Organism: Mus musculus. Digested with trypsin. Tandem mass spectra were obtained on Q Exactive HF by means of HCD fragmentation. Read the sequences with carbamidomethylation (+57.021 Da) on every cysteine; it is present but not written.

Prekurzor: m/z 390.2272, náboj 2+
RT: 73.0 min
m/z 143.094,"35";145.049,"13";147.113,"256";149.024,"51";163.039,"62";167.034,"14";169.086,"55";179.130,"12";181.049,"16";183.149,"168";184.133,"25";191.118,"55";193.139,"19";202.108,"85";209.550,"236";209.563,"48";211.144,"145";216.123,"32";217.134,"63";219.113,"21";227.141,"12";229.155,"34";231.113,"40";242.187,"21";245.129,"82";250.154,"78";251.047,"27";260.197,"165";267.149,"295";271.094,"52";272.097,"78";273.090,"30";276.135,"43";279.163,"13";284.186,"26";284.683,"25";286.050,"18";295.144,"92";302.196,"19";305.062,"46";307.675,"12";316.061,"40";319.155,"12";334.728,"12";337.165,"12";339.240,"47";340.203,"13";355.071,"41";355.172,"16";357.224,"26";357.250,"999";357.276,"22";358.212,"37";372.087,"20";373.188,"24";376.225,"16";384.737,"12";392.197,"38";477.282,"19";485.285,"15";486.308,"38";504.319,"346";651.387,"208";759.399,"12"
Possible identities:
1. GAFFPLK (0.99)
Chemical formula: C40H58N8O8
Calculated monoisotopic mass: 778.4378 Da
Bonds covered: 5 of 6
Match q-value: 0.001
Source protein: Phospholipid transfer protein (Pltp, P55065)
Location: 236-242
Order not fixed by the main ion series: G1-A2
Fragment assignments:
m/z 143.094,"35" (unassigned);145.049,"13" (unassigned);147.113,"256" (y1);149.024,"51" (unassigned);163.039,"62" (unassigned);167.034,"14" (unassigned);169.086,"55" (unassigned);179.130,"12" (unassigned);181.049,"16" (unassigned);183.149,"168" (int(PL-CO));184.133,"25" (unassigned);191.118,"55" (int(AF-CO));193.139,"19" (unassigned);202.108,"85" (unassigned);209.550,"236" (unassigned);209.563,"48" (unassigned);211.144,"145" (int(PL));216.123,"32" (unassigned);217.134,"63" (int(FP-CO));219.113,"21" (int(AF));227.141,"12" (unassigned);229.155,"34" (unassigned);231.113,"40" (unassigned);242.187,"21" (y2-H2O);245.129,"82" (int(FP));250.154,"78" (unassigned);251.047,"27" (unassigned);260.197,"165" (y2);267.149,"295" (int(FF-CO));271.094,"52" (unassigned);272.097,"78" (unassigned);273.090,"30" (unassigned);276.135,"43" (b3);279.163,"13" (unassigned);284.186,"26" (unassigned);284.683,"25" (unassigned);286.050,"18" (unassigned);295.144,"92" (int(FF));302.196,"19" (unassigned);305.062,"46" (unassigned);307.675,"12" (unassigned);316.061,"40" (unassigned);319.155,"12" (unassigned);334.728,"12" (unassigned);337.165,"12" (unassigned);339.240,"47" (y3-H2O);340.203,"13" (unassigned);355.071,"41" (unassigned);355.172,"16" (unassigned);357.224,"26" (unassigned);357.250,"999" (y3);357.276,"22" (unassigned);358.212,"37" (int(FPL));372.087,"20" (unassigned);373.188,"24" (unassigned);376.225,"16" (unassigned);384.737,"12" (unassigned);392.197,"38" (int(FFP));477.282,"19" (unassigned);485.285,"15" (unassigned);486.308,"38" (y4-H2O);504.319,"346" (y4);651.387,"208" (y5);759.399,"12" (unassigned)